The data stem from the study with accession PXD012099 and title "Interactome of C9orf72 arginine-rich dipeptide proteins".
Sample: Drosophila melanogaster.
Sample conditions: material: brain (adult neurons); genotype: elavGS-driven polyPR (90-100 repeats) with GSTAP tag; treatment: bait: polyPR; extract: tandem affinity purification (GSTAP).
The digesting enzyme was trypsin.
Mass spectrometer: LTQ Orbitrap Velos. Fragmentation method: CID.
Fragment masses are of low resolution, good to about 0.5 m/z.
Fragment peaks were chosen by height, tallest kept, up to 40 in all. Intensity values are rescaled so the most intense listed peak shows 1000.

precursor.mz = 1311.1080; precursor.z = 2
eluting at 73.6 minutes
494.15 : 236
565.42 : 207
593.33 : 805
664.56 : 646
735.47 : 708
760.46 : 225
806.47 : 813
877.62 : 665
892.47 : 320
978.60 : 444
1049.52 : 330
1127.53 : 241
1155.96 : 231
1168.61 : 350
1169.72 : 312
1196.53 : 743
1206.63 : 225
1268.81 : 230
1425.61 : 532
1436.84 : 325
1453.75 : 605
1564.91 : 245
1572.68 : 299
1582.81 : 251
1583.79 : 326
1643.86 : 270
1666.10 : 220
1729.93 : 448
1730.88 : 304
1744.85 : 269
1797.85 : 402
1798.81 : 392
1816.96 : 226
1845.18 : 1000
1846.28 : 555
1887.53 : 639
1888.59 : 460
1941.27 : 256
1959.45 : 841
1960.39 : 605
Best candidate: [+57.0215]-LC[+57.0215]YVALDFEQEM[+15.9949]ATAAASTSLEK, likely, 70%
Assignments: 494.15 b3+ | 565.42 a4+ | 593.33 b4+ | 664.56 y6+ or b5+ | 735.47 y7+ | 760.46 b6-NH3+ | 806.47 y8+ | 877.62 y9+ | 892.47 b7+ | 978.60 y10+ | 1049.52 y11+ | 1168.61 b9+ | 1169.72 b9+ M+1 | 1196.53 y12+ | 1268.81 a10+ | 1425.61 b11+ | 1453.75 y14+ | 1564.91 y15-H2O+ | 1572.68 b12+ | 1582.81 y15+ | 1643.86 b13+ | 1729.93 y16+ | 1730.88 y16+ M+1 | 1744.85 b14+ | 1797.85 b15-H2O+ | 1798.81 b15-H2O+ M+1 | 1845.18 y17+ | 1846.28 y17+ M+1